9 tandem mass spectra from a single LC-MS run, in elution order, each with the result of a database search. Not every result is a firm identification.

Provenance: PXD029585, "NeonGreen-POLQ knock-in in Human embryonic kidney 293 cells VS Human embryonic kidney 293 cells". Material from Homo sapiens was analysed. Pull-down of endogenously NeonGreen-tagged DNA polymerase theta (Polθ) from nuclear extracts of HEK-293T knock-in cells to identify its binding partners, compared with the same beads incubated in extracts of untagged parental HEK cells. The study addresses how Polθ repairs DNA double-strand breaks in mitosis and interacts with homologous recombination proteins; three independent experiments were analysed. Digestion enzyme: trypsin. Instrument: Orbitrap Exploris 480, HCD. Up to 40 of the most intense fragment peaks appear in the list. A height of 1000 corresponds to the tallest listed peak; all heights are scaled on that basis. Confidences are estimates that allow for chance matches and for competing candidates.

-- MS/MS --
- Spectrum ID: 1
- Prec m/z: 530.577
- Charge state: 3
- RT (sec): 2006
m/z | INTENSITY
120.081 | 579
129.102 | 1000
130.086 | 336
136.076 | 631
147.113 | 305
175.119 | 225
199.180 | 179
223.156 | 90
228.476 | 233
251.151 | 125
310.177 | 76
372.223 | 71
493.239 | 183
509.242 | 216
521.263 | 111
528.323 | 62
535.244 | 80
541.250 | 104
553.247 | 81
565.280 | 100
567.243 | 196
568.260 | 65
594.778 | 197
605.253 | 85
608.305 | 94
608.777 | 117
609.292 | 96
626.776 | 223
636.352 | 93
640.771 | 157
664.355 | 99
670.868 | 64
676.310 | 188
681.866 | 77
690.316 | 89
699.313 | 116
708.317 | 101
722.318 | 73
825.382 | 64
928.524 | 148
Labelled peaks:
  147.113 y1+
  310.177 y2+
  493.239 y7++
  605.253 b4+
  567.243 b8++
  640.771 b9++
  722.318 b10++
  129.102 y1-H2O+
  130.086 y1-NH3+
  541.250 b4-CH4SO+
  509.242 p-CH4SO+++
  120.081 imm. F
  136.076 imm. Y
Interpretation: M(+15.99)WRDDREQFYK (confidence 90%)
Molecular formula: C70H100N20O21S | Intensity explained: 55% | Backbone bonds with an ion: 4 of 10 | Protein's organism: Homo sapiens

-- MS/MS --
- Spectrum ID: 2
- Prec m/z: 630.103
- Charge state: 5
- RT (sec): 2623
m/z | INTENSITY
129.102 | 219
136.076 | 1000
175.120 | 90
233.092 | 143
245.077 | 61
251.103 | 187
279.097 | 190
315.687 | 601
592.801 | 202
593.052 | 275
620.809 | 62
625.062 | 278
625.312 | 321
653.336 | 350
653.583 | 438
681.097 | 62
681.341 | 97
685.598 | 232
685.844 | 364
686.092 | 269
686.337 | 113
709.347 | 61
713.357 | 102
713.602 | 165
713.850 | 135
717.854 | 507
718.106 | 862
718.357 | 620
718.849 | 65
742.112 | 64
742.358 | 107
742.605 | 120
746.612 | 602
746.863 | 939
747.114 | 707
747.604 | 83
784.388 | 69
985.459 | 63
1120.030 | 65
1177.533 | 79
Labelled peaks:
  175.120 y1+
  315.687 y5++
  279.097 b2+
  985.459 b16-H2O++
  251.103 a2+
  136.076 imm. Y
Interpretation: YDEELEGERPHSFRLEQGGTADGLRER (confidence 60%)

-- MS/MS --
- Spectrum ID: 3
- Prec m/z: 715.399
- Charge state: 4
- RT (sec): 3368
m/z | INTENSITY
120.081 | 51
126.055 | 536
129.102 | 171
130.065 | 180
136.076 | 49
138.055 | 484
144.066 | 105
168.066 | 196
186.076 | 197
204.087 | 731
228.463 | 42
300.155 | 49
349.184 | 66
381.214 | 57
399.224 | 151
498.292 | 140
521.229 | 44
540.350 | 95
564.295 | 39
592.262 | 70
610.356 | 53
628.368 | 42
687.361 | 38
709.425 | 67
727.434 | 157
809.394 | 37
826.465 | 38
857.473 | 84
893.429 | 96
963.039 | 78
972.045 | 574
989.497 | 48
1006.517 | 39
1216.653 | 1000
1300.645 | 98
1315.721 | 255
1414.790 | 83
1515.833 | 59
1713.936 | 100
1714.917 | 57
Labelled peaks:
  540.350 y5+
  399.224 y7++
  300.155 b3+
  809.394 b8+
  129.102 y1-H2O+
Interpretation: AVEMHAAVIAAVKPLSSSSVLQEPPAKK (confidence 60%)

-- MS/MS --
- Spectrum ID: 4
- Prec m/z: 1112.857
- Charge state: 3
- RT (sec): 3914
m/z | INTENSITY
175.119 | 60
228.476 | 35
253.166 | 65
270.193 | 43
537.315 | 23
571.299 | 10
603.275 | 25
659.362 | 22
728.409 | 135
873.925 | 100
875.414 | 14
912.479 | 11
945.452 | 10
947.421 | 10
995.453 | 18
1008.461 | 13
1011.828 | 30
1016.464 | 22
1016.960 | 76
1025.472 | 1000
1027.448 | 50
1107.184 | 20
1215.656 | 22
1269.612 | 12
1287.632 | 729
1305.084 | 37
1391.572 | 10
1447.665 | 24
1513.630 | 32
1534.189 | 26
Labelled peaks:
  175.119 y1+
  659.362 y5+
  1025.472 y18++
  1305.084 y25++
  1534.189 y29++
  270.193 b2+
  728.409 b6+
  1287.632 b13+
  1016.464 y18-H2O++
  1016.960 y18-NH3++
  253.166 b2-NH3+
  1269.612 b13-H2O+
  1107.184 p-NH3+++
Interpretation: LRPFVDGTAGASDPPCVRGM(+15.99)DSCSLEIANWR (confidence 60%)

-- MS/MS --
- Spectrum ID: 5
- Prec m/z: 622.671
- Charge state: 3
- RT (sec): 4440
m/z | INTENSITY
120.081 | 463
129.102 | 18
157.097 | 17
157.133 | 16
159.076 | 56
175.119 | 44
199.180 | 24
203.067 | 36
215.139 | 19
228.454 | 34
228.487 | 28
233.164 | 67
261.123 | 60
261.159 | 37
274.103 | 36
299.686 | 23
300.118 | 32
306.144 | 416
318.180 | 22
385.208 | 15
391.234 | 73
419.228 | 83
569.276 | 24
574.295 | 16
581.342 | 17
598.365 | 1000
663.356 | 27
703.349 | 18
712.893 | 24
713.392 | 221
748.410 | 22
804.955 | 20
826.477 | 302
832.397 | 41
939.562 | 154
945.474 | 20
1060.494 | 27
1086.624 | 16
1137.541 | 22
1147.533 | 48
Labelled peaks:
  175.119 y1+
  663.356 y13++
  712.893 y14++
  748.410 y15++
  804.955 y16++
Interpretation: QELAVALIAGWGPGDGRR (confidence 90%)
Molecular formula: C82H132N26O24 | Intensity explained: 4% | Backbone bonds with an ion: 5 of 17 | Protein's organism: Homo sapiens

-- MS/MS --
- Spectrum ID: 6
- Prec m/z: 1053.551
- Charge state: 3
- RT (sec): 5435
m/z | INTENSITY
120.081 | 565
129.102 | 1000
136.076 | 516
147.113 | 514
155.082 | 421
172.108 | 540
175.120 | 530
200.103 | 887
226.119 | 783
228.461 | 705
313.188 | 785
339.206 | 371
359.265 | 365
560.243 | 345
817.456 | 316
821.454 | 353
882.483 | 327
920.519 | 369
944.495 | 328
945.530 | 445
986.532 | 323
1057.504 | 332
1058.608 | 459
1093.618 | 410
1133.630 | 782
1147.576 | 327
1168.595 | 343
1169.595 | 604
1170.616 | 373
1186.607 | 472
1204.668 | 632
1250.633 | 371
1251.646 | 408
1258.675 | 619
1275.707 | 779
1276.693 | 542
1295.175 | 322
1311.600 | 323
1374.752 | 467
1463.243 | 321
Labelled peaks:
  147.113 y1+
  359.265 y3+
  817.456 y7+
  945.530 y8+
  1058.608 y9+
  1258.675 y11+
  986.532 y17++
  200.103 b2+
  313.188 b3+
  129.102 y1-H2O+
  1170.616 y10-NH3+
  1204.668 y21-H2O++
  1057.504 b10-NH3+
  1169.595 b11-H2O+
  172.108 a2+
Interpretation: QALTTCDDILIKQDQTLAELQNNMVLVK (confidence 90%)
Molecular formula: C135H232N36O46S2 | Intensity explained: 42% | Backbone bonds with an ion: 9 of 27 | Protein's organism: Homo sapiens

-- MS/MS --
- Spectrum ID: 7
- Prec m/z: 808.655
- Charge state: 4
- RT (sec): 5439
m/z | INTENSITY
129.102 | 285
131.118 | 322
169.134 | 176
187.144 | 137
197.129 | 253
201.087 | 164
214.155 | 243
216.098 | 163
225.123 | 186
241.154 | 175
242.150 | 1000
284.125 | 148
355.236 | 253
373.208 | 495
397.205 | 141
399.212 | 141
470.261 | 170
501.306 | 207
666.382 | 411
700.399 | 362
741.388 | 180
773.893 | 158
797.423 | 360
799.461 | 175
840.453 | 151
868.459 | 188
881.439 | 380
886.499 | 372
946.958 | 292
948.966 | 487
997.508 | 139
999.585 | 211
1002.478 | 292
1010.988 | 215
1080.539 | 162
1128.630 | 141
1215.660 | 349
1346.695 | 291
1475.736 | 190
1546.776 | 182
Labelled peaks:
  373.208 y3+
  501.306 y4+
  700.399 y6+
  799.461 y7+
  886.499 y8+
  999.585 y9+
  1128.630 y10+
  1215.660 y11+
  1346.695 y12+
  1475.736 y13+
  1546.776 y14+
  773.893 y14++
  881.439 y16++
  946.958 y17++
  1010.988 y18++
  242.150 b2+
  355.236 b3+
  470.261 b4+
  666.382 b6+
  797.423 b7+
  868.459 b8+
  997.508 b9+
  129.102 y1-H2O+
  1002.478 y18-NH3++
  225.123 b2-NH3+
  1080.539 b10-H2O+
  214.155 a2+
  169.134 int. PV-CO
  197.129 int. PV
  201.087 int. AE
  216.098 int. SQ
Interpretation: LQIDPVMAETLQMSQAEMSELSVAQKPEK (confidence 99%)
Molecular formula: C137H231N35O48S3 | Intensity explained: 82% | Backbone bonds with an ion: 21 of 28

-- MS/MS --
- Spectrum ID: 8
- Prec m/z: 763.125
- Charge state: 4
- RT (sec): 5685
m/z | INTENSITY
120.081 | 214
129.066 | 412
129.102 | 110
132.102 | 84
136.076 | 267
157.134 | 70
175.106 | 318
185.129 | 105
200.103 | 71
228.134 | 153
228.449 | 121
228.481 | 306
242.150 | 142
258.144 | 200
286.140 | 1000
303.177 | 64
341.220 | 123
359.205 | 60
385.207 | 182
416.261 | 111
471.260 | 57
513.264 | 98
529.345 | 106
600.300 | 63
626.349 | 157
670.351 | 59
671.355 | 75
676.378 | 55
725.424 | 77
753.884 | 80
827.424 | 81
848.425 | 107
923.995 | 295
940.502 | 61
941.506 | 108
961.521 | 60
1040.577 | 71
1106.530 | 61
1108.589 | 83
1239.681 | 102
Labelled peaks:
  303.177 y3+
  416.261 y4+
  529.345 y5+
  676.378 y6+
  185.129 b2+
  385.207 b7++
  157.134 a2+
  136.076 imm. Y
Interpretation: LAEPTEKEYDWLQHLANDGYM(+15.99)LLAGR (confidence 60%)

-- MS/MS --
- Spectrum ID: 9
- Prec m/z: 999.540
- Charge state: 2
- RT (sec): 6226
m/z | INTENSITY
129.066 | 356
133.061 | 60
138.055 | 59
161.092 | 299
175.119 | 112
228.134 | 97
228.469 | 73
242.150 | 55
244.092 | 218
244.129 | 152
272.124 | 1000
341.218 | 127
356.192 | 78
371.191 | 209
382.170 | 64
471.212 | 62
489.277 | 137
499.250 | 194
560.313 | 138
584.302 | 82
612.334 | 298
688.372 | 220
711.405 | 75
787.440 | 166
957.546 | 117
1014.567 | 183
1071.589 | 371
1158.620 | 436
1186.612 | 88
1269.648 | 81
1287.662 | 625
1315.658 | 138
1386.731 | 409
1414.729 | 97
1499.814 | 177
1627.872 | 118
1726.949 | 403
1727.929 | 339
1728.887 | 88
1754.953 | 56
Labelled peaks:
  1158.620 y10+
  1287.662 y11+
  1386.731 y12+
  1627.872 y15+
  371.191 b3+
  612.334 b6+
  711.405 b7+
  1269.648 y11-H2O+
  242.150 int. VAA
Interpretation: EQLVAAVEVTEQETKVPK (confidence 60%)